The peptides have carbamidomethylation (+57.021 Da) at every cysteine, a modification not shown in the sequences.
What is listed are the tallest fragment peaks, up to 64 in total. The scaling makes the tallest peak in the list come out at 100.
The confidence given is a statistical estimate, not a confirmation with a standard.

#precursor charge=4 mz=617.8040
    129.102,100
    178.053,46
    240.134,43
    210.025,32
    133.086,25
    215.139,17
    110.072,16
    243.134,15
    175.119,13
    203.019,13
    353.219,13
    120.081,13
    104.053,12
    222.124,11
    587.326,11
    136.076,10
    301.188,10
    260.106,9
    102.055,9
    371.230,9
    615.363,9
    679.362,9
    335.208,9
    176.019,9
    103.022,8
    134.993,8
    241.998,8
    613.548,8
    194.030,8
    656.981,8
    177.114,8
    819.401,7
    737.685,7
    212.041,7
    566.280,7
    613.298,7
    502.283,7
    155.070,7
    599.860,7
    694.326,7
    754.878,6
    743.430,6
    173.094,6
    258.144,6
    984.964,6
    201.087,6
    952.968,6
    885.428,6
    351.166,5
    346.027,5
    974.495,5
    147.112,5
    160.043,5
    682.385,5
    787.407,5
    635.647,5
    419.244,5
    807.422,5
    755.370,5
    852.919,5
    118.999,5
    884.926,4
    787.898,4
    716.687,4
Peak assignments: {"175.119": "y1", "419.244": "y3", "566.280": "y4", "679.362": "y5", "807.422": "y6", "754.878": "y12++", "819.401": "y13++", "884.926": "y14++", "984.964": "y16++", "656.981": "y16+++", "737.685": "y18+++", "258.144": "b2", "371.230": "b3", "502.283": "y4-CH4SO", "615.363": "y5-CH4SO", "787.407": "y13-CH4SO++", "952.968": "y16-CH4SO++", "240.134": "b2-H2O", "353.219": "b3-H2O", "177.114": "b3-H2O++", "102.055": "a1", "613.298": "parent-H2O++++", "613.548": "parent-NH3++++", "104.053": "immonium M", "110.072": "immonium H", "885.428": "y14++ iso1"}
Sequence: EKLEAEMEAARHEHQLM[+15.9949]LMR (confidence 90%); EKLEAEMEAARHEHQLMLM[+15.9949]R (confidence 10%)
Modifications: oxidation on M17; Monoisotopic mass: 2467.1770 Da; Backbone bonds with an ion: 11 of 19; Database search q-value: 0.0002; Protein's organism: Mus musculus; Measured neutral mass: 2467.187 Da

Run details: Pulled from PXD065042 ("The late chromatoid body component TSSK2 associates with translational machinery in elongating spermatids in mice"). The sample was obtained from Mus musculus. Conditions of this sample: strain: C57BL/6; material: testis lysate; treatment: anti-TSSK2 immunoprecipitation; extract: co-immunoprecipitation on Protein G beads. Peptides were produced with trypsin as the protease. The instrument in this experiment was Q Exactive HF; ions were fragmented by HCD.